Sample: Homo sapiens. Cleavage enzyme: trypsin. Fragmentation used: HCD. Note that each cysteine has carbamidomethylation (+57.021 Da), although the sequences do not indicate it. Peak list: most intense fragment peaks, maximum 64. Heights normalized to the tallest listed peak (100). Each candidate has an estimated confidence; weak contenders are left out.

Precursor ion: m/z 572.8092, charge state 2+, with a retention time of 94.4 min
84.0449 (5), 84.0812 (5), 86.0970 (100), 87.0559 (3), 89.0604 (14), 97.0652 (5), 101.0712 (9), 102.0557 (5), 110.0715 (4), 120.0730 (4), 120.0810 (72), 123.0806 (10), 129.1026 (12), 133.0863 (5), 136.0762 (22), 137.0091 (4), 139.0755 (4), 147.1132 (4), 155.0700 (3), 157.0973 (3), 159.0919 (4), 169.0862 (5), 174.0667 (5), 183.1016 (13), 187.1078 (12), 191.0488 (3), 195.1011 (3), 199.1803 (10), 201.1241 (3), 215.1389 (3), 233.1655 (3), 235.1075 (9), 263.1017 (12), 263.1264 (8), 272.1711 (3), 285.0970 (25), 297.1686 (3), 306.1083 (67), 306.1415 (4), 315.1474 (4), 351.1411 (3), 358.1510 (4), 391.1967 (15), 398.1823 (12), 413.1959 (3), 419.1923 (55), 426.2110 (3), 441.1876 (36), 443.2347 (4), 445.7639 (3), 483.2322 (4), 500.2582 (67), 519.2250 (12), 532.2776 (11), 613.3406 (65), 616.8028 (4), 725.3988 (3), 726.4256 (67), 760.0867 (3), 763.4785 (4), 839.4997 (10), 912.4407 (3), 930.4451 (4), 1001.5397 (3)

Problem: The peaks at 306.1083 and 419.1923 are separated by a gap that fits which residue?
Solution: gap=113.0840; residue=leucine or isoleucine (L/I); residue mass=113.0841

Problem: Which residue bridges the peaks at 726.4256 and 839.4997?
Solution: A gap of 113.0741 fits leucine or isoleucine (L/I), residue mass 113.0841.

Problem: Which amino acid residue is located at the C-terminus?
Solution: R, arginine.

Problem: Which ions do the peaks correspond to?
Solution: 272.1711 y2, 443.2347 y4, 500.2582 y5, 613.3406 y6, 726.4256 y7, 839.4997 y8, 306.1083 b2, 419.1923 b3, 532.2776 b4, 426.2110 y4-NH3, 483.2322 y5-NH3, 391.1967 a3, 86.0970 imm L/I, 87.0559 imm N, 120.0810 imm F

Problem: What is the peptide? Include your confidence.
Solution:
1. (+43.01)-DFIILGNGPR 99%

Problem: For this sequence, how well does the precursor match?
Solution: That is an error of +0.2 ppm, since the calculated m/z is 572.8091.